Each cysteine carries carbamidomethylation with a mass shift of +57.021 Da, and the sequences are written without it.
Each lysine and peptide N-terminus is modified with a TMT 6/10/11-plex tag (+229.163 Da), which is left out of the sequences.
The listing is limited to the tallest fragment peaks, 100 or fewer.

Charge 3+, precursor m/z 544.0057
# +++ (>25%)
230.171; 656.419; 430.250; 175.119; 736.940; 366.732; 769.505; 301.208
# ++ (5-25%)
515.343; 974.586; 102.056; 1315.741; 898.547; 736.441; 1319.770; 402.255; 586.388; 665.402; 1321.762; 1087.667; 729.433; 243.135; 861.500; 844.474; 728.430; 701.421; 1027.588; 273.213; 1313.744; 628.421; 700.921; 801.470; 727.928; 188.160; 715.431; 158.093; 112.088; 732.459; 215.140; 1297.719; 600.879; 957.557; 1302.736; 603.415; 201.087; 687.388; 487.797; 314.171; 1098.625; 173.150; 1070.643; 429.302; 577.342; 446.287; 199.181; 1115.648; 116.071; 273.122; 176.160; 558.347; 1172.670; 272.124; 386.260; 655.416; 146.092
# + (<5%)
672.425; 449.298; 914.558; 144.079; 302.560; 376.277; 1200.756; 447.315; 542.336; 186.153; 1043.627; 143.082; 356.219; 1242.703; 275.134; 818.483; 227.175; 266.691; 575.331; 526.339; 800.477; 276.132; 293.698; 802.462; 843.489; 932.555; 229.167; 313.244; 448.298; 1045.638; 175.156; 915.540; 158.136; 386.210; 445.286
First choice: AELLLEEAKR
Probability correct: 99%
Elemental formula: C67[13C]8H130N16[15N]2O21 | Theoretical neutral mass: 1628.9867 Da | Precursor mass error: +5.3 ppm | Share of listed intensity explained: 67% | Protein match: Laminin subunit beta-1 (Lamb1, P02469) | Neutral mass: 1628.995 Da
Interpreted peaks: 102.056 is imm. E, 112.088 is imm. R-NH3, 158.093 is y1-NH3, 175.119 is y1, 199.181 is LL-CO internal, 201.087 is EA internal, 215.140 is EL-CO internal, 227.175 is LL internal, 230.171 is cleaved tag, 243.135 is EL internal, 266.691 is y2 2+, 273.213 is a1, 293.698 is y3-NH3 2+, 301.208 is b1, 356.219 is ELL internal, 366.732 is y4 2+, 402.255 is a2, 429.302 is AK internal, 430.250 is b2, 487.797 is y6 2+, 515.343 is a3, 558.347 is EAK internal, 586.388 is y3-NH3, 600.879 is y8 2+, 603.415 is y3, 628.421 is a4, 656.419 is b4, 665.402 is y9 2+, 687.388 is EEAK internal, 715.431 is y4-NH3, 732.459 is y4, 769.505 is b5, 843.489 is y5-H2O, 844.474 is y5-NH3, 861.500 is y5, 898.547 is b6, 957.557 is y6-NH3, 974.586 is y6, 1027.588 is b7, 1070.643 is y7-NH3, 1087.667 is y7, 1098.625 is b8, 1200.756 is y8

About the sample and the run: Sample species: Mus musculus. Sample details: material: skeletal muscle. Digestion of the proteins employed trypsin. Run on Q Exactive HF.